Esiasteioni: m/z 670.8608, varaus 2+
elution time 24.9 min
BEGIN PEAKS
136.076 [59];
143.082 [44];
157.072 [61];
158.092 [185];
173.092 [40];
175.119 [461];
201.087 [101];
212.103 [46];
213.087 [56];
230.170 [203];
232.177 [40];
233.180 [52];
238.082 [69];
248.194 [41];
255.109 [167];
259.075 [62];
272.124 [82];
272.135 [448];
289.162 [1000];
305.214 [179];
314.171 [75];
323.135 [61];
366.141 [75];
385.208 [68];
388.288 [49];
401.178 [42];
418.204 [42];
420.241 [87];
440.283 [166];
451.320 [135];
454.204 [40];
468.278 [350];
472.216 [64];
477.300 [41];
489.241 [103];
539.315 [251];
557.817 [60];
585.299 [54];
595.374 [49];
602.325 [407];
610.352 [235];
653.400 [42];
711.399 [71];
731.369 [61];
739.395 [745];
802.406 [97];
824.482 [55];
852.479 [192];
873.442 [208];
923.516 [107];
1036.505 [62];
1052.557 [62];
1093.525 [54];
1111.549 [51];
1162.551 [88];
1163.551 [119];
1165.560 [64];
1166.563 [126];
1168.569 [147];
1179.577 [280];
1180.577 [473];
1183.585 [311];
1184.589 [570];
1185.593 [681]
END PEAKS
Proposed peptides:
1. (tmtpro)-YAAEIAENR, probability 99%
PTMs: a TMTpro tag on the N-terminus; Formula: C52[13C]7H94N14[15N]2O19; Explained intensity: 58%; Measured neutral mass: 1339.707 Da
Explained peaks: 136.076 is imm(Y), 143.082 is internal-AA, 158.092 is y1-NH3, 173.092 is internal-AE-CO, 175.119 is y1, 201.087 is internal-AE, 272.124 is internal-AAE, 272.135 is y2-NH3, 289.162 is y2, 305.214 is cleaved tag, 314.171 is internal-AEI, 385.208 is internal-AAEI, 401.178 is y3-NH3, 418.204 is y3, 440.283 is a1, 468.278 is b1, 472.216 is y4-NH3, 489.241 is y4, 539.315 is b2, 585.299 is y5-NH3, 602.325 is y5, 610.352 is b3, 711.399 is a4, 731.369 is y6, 739.395 is b4, 802.406 is y7, 824.482 is a5, 852.479 is b5, 873.442 is y8, 923.516 is b6, 1052.557 is b7

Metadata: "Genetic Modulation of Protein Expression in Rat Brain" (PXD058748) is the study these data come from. The biological material was derived from Rattus norvegicus. Sample conditions: material: whole brain. For digestion, trypsin was used. The mass spectrometer used was Orbitrap Fusion, with HCD as the fragmentation method.